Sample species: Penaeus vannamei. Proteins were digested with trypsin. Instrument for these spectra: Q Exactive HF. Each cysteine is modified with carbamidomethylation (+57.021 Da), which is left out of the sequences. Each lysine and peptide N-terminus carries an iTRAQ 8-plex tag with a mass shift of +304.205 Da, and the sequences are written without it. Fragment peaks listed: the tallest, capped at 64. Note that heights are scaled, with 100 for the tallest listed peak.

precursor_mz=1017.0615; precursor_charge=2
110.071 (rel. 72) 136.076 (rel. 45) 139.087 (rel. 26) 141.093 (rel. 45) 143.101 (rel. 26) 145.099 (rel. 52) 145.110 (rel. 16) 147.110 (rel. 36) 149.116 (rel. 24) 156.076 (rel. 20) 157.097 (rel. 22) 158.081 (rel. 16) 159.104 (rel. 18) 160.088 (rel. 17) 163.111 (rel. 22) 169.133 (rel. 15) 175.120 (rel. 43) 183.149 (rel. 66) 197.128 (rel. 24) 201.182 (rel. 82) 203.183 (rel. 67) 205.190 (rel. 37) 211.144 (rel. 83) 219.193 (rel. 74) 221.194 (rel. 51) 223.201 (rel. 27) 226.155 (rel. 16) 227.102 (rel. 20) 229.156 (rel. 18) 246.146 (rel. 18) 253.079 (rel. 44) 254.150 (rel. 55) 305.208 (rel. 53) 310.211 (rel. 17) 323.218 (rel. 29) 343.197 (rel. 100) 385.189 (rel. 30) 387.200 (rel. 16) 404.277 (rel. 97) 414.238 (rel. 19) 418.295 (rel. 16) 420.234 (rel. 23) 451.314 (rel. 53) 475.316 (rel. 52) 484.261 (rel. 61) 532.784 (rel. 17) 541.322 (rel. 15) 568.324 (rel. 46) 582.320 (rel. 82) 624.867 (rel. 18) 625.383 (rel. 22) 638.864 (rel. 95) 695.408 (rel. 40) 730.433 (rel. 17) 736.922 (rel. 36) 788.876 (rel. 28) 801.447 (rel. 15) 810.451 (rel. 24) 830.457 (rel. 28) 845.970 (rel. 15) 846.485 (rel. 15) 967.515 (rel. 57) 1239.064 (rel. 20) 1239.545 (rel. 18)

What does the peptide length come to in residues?
The peptide is 16 residues long.

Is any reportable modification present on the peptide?
No modifications to list.

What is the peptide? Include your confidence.
VAPEEHPVLLTEAPLN
Match confidence: secure
Competing matches: -

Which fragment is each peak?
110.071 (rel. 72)[immonium H] 136.076 (rel. 45)[?] 139.087 (rel. 26)[?] 141.093 (rel. 45)[?] 143.101 (rel. 26)[?] 145.099 (rel. 52)[?] 145.110 (rel. 16)[?] 147.110 (rel. 36)[?] 149.116 (rel. 24)[?] 156.076 (rel. 20)[?] 157.097 (rel. 22)[?] 158.081 (rel. 16)[?] 159.104 (rel. 18)[?] 160.088 (rel. 17)[?] 163.111 (rel. 22)[?] 169.133 (rel. 15)[?] 175.120 (rel. 43)[?] 183.149 (rel. 66)[?] 197.128 (rel. 24)[?] 201.182 (rel. 82)[?] 203.183 (rel. 67)[?] 205.190 (rel. 37)[?] 211.144 (rel. 83)[?] 219.193 (rel. 74)[?] 221.194 (rel. 51)[?] 223.201 (rel. 27)[?] 226.155 (rel. 16)[?] 227.102 (rel. 20)[?] 229.156 (rel. 18)[?] 246.146 (rel. 18)[y2] 253.079 (rel. 44)[?] 254.150 (rel. 55)[?] 305.208 (rel. 53)[?] 310.211 (rel. 17)[internal-PVL] 323.218 (rel. 29)[?] 343.197 (rel. 100)[y3] 385.189 (rel. 30)[?] 387.200 (rel. 16)[?] 404.277 (rel. 97)[b1] 414.238 (rel. 19)[y4] 418.295 (rel. 16)[?] 420.234 (rel. 23)[?] 451.314 (rel. 53)[?] 475.316 (rel. 52)[b2] 484.261 (rel. 61)[?] 532.784 (rel. 17)[?] 541.322 (rel. 15)[?] 568.324 (rel. 46)[?] 582.320 (rel. 82)[b8 2+] 624.867 (rel. 18)[?] 625.383 (rel. 22)[?] 638.864 (rel. 95)[b9 2+] 695.408 (rel. 40)[b10 2+] 730.433 (rel. 17)[?] 736.922 (rel. 36)[b11-H2O 2+] 788.876 (rel. 28)[?] 801.447 (rel. 15)[b12-H2O 2+] 810.451 (rel. 24)[b12 2+] 830.457 (rel. 28)[b5] 845.970 (rel. 15)[b13 2+] 846.485 (rel. 15)[?] 967.515 (rel. 57)[b6] 1239.064 (rel. 20)[?] 1239.545 (rel. 18)[?]

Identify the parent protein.
Actin 1 (C7M84_006497, A0A3R7MFH4), residues 98 to 113; it is shared, with other genes numbering 9.